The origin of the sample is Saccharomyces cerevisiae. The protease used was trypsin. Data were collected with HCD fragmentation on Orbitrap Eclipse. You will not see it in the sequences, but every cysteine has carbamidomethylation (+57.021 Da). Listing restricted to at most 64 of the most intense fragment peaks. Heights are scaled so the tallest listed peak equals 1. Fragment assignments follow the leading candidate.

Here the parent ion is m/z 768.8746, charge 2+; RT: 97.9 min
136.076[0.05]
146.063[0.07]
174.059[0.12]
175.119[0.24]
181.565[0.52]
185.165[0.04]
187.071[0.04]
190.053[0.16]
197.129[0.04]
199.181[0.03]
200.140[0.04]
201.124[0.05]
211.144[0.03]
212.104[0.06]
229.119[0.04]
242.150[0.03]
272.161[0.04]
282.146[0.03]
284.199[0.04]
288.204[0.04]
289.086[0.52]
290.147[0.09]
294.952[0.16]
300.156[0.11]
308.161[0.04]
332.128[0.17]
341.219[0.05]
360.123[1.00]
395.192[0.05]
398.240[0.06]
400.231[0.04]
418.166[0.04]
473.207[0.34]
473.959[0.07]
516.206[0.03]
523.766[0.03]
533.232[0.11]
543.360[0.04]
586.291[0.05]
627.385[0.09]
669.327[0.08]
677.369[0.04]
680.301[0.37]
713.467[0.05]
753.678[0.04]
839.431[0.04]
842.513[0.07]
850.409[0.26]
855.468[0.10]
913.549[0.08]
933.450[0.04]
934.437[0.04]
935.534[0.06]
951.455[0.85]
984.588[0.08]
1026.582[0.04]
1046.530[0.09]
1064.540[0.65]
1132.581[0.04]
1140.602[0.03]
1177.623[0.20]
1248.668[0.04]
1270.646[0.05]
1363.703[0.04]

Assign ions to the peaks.
- 146.063: a1+
- 174.059: b1+
- 175.119: y1+
- 187.071: internal DA
- 272.161: internal TK[Acetyl]
- 289.086: b2+
- 290.147: y2+
- 300.156: internal DAL
- 332.128: a3+
- 360.123: b3+
- 473.207: b4+
- 516.206: y4-NH3+
- 523.766: y8-H2O++
- 533.232: y4+
- 586.291: b5+
- 669.327: b6-H2O+
- 680.301: y5+
- 839.431: b7-H2O+
- 850.409: y6+
- 933.450: y7-H2O+
- 934.437: y7-NH3+
- 951.455: y7+
- 1046.530: y8-H2O+
- 1064.540: y8+
- 1177.623: y9+
- 1248.668: y10+

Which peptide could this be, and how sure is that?
[Acetyl]-MDALLTK[Acetyl]FNEDR
Estimated probability: 99%

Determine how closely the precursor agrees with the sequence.
The calculated m/z is 768.8718, so the error is +3.7 ppm.

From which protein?
DNA polymerase delta small subunit (POL31, P46957), residues 1 to 12.

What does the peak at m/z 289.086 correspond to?
m/z 289.086 is b2+: the first 2 residues (MD), charge 1+.